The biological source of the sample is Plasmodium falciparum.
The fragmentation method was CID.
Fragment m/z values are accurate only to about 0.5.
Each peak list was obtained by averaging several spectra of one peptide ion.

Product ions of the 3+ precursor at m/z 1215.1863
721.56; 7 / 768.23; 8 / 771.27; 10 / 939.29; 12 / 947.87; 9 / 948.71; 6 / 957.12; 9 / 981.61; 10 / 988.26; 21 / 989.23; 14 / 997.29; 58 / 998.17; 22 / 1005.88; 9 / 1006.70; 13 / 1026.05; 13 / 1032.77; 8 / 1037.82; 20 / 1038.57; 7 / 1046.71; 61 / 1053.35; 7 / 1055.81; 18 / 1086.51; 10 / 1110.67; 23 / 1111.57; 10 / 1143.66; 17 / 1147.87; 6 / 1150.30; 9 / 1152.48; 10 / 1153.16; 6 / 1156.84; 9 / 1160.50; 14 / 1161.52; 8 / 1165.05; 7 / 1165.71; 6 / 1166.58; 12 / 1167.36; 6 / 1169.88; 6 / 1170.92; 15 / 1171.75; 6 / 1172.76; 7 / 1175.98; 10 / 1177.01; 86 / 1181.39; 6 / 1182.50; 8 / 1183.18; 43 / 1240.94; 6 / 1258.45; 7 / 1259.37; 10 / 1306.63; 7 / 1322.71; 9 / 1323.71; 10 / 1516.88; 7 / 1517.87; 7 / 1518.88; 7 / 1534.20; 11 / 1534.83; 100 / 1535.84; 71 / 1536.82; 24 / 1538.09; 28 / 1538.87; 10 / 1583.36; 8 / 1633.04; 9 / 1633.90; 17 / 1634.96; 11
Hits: {"ESGDT(+79.97)PKREEDEQEANDVPDLVENFEEVSKE": "tentative, 60%", "ES(+79.97)GDTPKREEDEQEANDVPDLVENFEEVSKE": "speculative, 30%"}
The peaks do not settle the modification site.
Identified fragments for the first candidate: 768.23 (y13++), 957.12 (b17-H3PO4++), 981.61 (y8+), 997.29 (b17-H2O++), 1005.88 (b17++), 1046.71 (b18-H2O++), 1053.35 (y27-H3PO4+++), 1110.67 (y9+), 1160.50 (y20++ or b30-H2O+++), 1306.63 (b11-H2O+), 1322.71 (y11+), 1516.88 (y13-H2O+), 1534.83 (y13+), 1535.84 (y13+ isotope), 1538.09 (y26++), 1633.90 (y14+), 1634.96 (y14+ isotope)